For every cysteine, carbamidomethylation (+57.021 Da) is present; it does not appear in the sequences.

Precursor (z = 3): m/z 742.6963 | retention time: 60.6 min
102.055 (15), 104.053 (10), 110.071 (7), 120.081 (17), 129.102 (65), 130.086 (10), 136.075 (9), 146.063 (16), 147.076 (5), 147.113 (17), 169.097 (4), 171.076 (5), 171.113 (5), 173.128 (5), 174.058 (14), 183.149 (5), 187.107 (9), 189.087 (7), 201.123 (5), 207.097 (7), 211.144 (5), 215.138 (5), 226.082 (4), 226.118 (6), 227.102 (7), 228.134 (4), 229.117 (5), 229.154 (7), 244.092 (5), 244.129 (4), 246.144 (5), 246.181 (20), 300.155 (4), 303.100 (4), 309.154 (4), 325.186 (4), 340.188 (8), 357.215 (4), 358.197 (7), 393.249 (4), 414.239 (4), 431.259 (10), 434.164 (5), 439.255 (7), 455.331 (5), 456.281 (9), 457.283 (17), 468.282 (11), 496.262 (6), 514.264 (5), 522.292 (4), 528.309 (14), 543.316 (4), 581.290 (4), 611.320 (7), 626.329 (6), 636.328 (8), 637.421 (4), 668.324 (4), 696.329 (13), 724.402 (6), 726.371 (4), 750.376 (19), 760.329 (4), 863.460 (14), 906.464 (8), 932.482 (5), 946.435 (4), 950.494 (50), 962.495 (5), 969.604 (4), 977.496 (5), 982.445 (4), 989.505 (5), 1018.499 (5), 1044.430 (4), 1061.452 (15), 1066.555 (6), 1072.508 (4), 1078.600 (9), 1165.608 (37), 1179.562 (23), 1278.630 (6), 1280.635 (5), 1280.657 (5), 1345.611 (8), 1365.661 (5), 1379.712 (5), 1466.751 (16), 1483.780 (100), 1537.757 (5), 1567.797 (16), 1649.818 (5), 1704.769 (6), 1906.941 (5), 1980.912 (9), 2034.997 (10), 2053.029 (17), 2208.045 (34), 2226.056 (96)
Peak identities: 147.113 = y1+, 246.181 = y2+, 522.292 = y4+, 636.328 = y5+, 750.376 = y6+, 863.460 = y7+, 950.494 = y8+, 1078.600 = y9+, 1165.608 = y10+, 1280.657 = y11+, 1379.712 = y12+, 1466.751 = y13+, 1567.797 = y14+, 962.495 = y17++, 2053.029 = y18+, 174.058 = b1+, 303.100 = b2+, 760.329 = b6+, 946.435 = b8+, 1061.452 = b9+, 1704.769 = b15+, 1980.912 = b17+, 129.102 = y1-H2O+, 130.086 = y1-NH3+, 229.154 = y2-NH3+, 357.215 = y3-H2O+, 358.197 = y3-NH3+, 932.482 = y8-H2O+, 1906.941 = y17-NH3+, 2034.997 = y18-H2O+, 1018.499 = y18-NH3++, 1044.430 = b9-NH3+, 1345.611 = b12-H2O+, 982.445 = b17-NH3++, 146.063 = a1+, 2226.056 = precursor+, 102.055 = imm(E), 104.053 = imm(M), 120.081 = imm(F)
Match: [+42.0106]-MENNKTSVDSKSINNFEVK
Estimated confidence: 0.99
PTMs: acetylation on the N-terminus | Formula: C93H152N26O35S | Theoretical neutral mass: 2225.0634 Da | Mass error: +1.6 ppm | Intensity explained: 54% | Bond coverage: 15 of 18 | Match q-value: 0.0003 | From protein: Caspase-3 (Casp3, P70677) | Protein positions: 1-19

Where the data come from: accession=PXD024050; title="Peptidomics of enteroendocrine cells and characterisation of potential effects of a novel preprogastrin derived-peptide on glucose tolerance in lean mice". The origin of the sample is Mus musculus. Sample preparation did not include digestion with a protease. The experiment used Q Exactive as its mass spectrometer.